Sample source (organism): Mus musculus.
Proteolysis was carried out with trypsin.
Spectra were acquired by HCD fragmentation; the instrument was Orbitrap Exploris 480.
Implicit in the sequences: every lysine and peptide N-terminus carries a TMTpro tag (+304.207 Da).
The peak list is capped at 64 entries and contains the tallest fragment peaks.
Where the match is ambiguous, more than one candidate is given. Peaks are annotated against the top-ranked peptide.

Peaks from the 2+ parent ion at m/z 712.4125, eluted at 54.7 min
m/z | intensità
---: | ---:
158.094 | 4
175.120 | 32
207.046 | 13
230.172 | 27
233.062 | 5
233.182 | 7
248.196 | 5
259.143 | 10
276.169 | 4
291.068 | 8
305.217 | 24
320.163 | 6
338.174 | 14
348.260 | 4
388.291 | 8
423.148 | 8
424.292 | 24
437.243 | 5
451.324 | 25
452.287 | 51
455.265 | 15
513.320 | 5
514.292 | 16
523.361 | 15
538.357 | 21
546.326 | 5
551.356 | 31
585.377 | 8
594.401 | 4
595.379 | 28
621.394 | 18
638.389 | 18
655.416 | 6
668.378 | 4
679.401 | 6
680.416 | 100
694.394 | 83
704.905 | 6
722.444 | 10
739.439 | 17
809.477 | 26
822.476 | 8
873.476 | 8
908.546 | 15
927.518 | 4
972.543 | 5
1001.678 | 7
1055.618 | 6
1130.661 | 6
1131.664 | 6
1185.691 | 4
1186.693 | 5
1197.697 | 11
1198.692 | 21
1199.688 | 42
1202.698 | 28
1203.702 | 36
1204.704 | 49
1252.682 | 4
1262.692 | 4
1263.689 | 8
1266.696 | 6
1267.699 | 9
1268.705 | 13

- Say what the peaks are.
  y1 +K = 451.324, y2 +S = 538.357, y5 +STM[Oxidation] = 873.476, y5++ = 437.243, y6 +V = 972.543, b1 +F = 452.287, b2 +V = 551.356, b3 +S = 638.389, b4 +T = 739.439, y3-CH4SO = 621.394, y4-CH4SO = 722.444, y5-CH4SO = 809.477, y6-CH4SO = 908.546, b5-CH4SO = 822.476, a1 = 424.292, a2 = 523.361, p-CH4SO++ = 680.416, whole tag = 305.217

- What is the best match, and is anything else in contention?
  FVSTM[Oxidation]SK (very strong)

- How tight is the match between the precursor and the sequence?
  Error in ppm: +4.7 (calculated m/z 712.4092).

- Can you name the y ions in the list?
  y1, y2, y5 and y6.

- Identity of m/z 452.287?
  m/z 452.287: b1, the first residue (F), charge 1+.

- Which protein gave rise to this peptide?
  PRKCA-binding protein (Pick1, Q62083), residues 337 to 343.